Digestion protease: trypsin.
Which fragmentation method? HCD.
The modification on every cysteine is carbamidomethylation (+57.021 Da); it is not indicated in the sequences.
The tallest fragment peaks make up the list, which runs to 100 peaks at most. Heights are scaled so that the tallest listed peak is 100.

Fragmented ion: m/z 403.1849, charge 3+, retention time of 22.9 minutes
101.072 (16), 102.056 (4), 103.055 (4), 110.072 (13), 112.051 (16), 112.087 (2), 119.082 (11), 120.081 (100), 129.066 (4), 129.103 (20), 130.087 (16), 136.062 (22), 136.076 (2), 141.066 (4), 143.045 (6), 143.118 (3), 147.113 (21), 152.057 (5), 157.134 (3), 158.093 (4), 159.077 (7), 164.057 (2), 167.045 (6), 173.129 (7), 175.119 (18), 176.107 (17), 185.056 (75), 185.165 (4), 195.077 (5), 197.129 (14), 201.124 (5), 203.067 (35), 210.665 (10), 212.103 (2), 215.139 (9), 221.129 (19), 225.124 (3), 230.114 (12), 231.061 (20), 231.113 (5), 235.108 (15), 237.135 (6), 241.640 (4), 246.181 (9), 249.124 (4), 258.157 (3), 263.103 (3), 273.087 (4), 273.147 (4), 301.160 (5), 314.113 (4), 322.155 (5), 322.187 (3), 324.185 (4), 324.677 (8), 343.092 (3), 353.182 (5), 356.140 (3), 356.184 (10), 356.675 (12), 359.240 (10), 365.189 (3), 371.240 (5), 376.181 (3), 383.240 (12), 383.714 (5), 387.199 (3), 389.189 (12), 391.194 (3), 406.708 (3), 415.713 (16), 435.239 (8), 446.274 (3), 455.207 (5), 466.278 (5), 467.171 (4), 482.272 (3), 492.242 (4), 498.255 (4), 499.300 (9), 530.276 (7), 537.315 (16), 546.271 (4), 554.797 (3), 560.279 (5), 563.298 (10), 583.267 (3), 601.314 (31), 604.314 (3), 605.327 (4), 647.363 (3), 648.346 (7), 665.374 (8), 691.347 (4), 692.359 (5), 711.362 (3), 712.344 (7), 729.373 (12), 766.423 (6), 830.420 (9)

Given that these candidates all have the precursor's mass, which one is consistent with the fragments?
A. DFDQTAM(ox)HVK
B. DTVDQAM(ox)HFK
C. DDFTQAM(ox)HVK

C - DDFTQAM(ox)HVK. Matches (b and y ions) = 9 for A, 2 for B and 11 for C.

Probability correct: 99%
Labelled peaks:
101.072	immonium Q
110.072	immonium H
120.081	immonium F
129.103	y1-H2O
130.087	y1-NH3
147.113	y1
203.067	a2
231.061	b2
246.181	y2
301.160	y5 2+
356.140	int(AM(ox)H)
356.675	y6-NH3 2+
365.189	y6 2+
383.240	y3
383.714	y7-CH4SO 2+
406.708	y7-H2O 2+
415.713	y7 2+
455.207	int(AM(ox)HV)
466.278	y4-CH4SO
530.276	y4
537.315	y5-CH4SO
601.314	y5
665.374	y6-CH4SO
712.344	y6-NH3
729.373	y6
766.423	y7-CH4SO
830.420	y7